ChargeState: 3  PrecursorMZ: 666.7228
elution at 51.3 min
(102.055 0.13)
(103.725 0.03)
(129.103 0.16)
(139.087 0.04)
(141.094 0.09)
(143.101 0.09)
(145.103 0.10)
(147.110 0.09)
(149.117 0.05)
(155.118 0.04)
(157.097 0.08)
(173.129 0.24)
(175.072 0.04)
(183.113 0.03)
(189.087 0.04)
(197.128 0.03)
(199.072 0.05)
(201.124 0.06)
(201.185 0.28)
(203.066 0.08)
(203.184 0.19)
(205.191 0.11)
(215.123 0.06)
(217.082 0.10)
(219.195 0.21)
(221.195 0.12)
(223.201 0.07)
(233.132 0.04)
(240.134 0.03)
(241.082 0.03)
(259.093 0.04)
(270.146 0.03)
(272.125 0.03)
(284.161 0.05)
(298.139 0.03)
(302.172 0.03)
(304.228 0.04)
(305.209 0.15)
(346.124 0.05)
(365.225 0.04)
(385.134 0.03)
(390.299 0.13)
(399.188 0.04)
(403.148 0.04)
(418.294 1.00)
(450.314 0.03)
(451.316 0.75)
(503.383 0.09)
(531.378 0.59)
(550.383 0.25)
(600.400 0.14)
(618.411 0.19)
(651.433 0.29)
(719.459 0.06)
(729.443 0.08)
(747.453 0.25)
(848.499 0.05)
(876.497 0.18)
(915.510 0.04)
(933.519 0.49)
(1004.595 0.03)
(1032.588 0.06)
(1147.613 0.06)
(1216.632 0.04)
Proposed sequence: (+304.21)-LISEEGVDSLTVK(+304.21), probability 0.99
Modifications: an iTRAQ 8-plex tag on the N-terminus and an iTRAQ 8-plex tag on K13; Elemental formula: C74[13C]14H152N20[15N]2O29; Precursor error: -2.0 ppm; Cleavages seen: 11 of 12; Protein match: Mitochondrial proton/calcium exchanger protein (Letm1, Q5XIN6); Order not shown by the fragments: S9-L10
Fragment annotation:
(102.055 0.13) <immonium E>
(103.725 0.03) <?>
(129.103 0.16) <int(GV-28)>
(139.087 0.04) <?>
(141.094 0.09) <?>
(143.101 0.09) <?>
(145.103 0.10) <?>
(147.110 0.09) <?>
(149.117 0.05) <?>
(155.118 0.04) <?>
(157.097 0.08) <int(GV)>
(173.129 0.24) <int(IS-28)>
(175.072 0.04) <int(DS-28)>
(183.113 0.03) <int(IS-18)>
(189.087 0.04) <int(SE-28)>
(197.128 0.03) <?>
(199.072 0.05) <int(SE-18)>
(201.124 0.06) <int(IS)>
(201.185 0.28) <?>
(203.066 0.08) <int(DS)>
(203.184 0.19) <?>
(205.191 0.11) <?>
(215.123 0.06) <?>
(217.082 0.10) <int(SE)>
(219.195 0.21) <?>
(221.195 0.12) <?>
(223.201 0.07) <?>
(233.132 0.04) <?>
(240.134 0.03) <?>
(241.082 0.03) <int(EE-18)>
(259.093 0.04) <int(EE)>
(270.146 0.03) <?>
(272.125 0.03) <int(GVD)>
(284.161 0.05) <int(SLT-18)>
(298.139 0.03) <?>
(302.172 0.03) <int(SLT)>
(304.228 0.04) <?>
(305.209 0.15) <cleaved tag>
(346.124 0.05) <int(SEE)>
(365.225 0.04) <?>
(385.134 0.03) <?>
(390.299 0.13) <a_1>
(399.188 0.04) <?>
(403.148 0.04) <int(SEEG)>
(418.294 1.00) <b_1>
(450.314 0.03) <?>
(451.316 0.75) <y_1>
(503.383 0.09) <a_2>
(531.378 0.59) <b_2>
(550.383 0.25) <y_2>
(600.400 0.14) <b_3-18>
(618.411 0.19) <b_3>
(651.433 0.29) <y_3>
(719.459 0.06) <a_4>
(729.443 0.08) <b_4-18>
(747.453 0.25) <b_4>
(848.499 0.05) <a_5>
(876.497 0.18) <b_5>
(915.510 0.04) <b_6-18>
(933.519 0.49) <b_6>
(1004.595 0.03) <a_7>
(1032.588 0.06) <b_7>
(1147.613 0.06) <b_8>
(1216.632 0.04) <b_9-18>

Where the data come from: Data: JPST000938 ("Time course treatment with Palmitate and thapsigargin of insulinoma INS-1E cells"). The sample originates from Rattus rattus. Sample conditions: material: INS-1E insulinoma cells; strain: INS-1E. The protein sample was treated with trypsin for digestion. Fragmentation: HCD; instrument: LTQ Orbitrap Velos.